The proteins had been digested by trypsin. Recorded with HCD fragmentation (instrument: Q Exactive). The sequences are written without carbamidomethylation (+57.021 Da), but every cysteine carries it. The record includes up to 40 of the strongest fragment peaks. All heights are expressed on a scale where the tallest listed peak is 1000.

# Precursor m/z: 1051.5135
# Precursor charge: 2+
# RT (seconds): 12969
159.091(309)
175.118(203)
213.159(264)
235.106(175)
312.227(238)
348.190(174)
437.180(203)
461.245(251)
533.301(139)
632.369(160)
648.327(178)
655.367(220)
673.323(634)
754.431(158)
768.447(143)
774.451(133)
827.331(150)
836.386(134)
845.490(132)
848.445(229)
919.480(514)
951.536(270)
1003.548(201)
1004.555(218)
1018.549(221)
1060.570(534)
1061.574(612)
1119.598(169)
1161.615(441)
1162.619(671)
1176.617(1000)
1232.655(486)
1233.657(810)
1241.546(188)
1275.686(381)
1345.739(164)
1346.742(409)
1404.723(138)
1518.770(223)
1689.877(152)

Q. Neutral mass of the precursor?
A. The expression (m/z − 1.00728) × 2 evaluates to 2101.012 Da.

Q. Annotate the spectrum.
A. {"imm(W)": 159.091, "y1": 175.118, "b3": 437.180, "y5": 533.301, "y6": 648.327, "b6": 827.331, "y8": 848.445, "y9": 919.480, "y10": 1018.549, "y11": 1119.598, "y12": 1176.617, "y13": 1275.686, "y14": 1404.723, "y15": 1518.770}

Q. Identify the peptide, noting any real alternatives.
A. SYWFNEVGTVASIDTSGIR, 0.99

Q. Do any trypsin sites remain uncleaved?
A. It has none.

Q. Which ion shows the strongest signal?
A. At m/z 1176.617 the ion is y12, which denotes the last 12 residues (GTVASIDTSGIR), charge 1+.

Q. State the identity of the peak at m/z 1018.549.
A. The signal at m/z 1018.549 is annotated y10: the last 10 residues (VASIDTSGIR), charge 1+.

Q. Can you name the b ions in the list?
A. b3 and b6.